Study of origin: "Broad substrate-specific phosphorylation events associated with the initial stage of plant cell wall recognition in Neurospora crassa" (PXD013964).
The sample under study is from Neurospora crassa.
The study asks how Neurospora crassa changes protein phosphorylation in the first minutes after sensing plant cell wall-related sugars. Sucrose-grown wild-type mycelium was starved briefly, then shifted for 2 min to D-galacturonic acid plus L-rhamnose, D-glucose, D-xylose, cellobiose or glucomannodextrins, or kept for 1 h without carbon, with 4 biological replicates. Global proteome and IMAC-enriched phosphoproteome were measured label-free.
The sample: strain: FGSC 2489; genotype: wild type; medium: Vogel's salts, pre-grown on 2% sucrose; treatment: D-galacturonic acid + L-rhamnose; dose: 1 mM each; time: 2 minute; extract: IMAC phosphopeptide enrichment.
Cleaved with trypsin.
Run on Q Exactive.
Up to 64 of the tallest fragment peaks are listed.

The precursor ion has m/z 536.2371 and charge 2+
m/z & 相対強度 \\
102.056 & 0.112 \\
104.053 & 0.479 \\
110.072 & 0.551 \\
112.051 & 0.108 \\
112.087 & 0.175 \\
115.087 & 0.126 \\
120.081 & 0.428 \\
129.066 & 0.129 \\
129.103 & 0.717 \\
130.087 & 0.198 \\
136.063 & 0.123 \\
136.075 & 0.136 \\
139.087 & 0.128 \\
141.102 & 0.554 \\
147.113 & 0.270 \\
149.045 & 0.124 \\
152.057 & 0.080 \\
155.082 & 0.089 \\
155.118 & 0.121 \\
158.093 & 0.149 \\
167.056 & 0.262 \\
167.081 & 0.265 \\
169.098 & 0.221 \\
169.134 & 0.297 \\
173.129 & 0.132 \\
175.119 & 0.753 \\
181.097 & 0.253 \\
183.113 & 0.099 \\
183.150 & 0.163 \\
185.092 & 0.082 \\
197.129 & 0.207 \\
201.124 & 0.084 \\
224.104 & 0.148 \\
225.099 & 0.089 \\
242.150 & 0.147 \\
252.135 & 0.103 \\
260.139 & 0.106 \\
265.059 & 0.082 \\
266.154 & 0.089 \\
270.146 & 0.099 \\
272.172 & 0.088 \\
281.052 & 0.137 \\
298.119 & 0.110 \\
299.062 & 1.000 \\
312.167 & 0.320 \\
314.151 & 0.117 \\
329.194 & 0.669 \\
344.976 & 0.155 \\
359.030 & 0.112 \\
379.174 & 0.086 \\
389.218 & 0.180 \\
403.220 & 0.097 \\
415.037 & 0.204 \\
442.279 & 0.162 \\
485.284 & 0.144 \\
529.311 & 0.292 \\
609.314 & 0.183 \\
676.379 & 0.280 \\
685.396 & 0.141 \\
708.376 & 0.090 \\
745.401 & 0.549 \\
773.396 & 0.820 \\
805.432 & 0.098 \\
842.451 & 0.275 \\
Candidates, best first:
1. MPS(+79.97)FSLPGR [99%]
Elemental formula: C44H71N12O15PS
Calculated monoisotopic mass: 1070.4620 Da
Precursor error: -2.2 ppm
Intensity explained: 31%
Bond coverage: 5 of 8
Protein: Uncharacterized protein (NCU02120, Q7SCY4)
Residues: 1611-1619
Organism: Neurospora crassa
Measured neutral mass: 1070.460 Da
Residues whose order the peaks leave open: M1-S3, P7-G8
Fragment ions: 175.119 [y1] | 329.194 [y3] | 442.279 [y4] | 529.311 [y5] | 676.379 [y6] | 158.093 [y1-NH3] | 312.167 [y3-NH3] | 745.401 [y7-H3PO4] | 842.451 [y8-H3PO4] | 298.119 [b3-H3PO4] | 104.053 [imm(M)] | 112.087 [imm(R-NH3)] | 120.081 [imm(F)]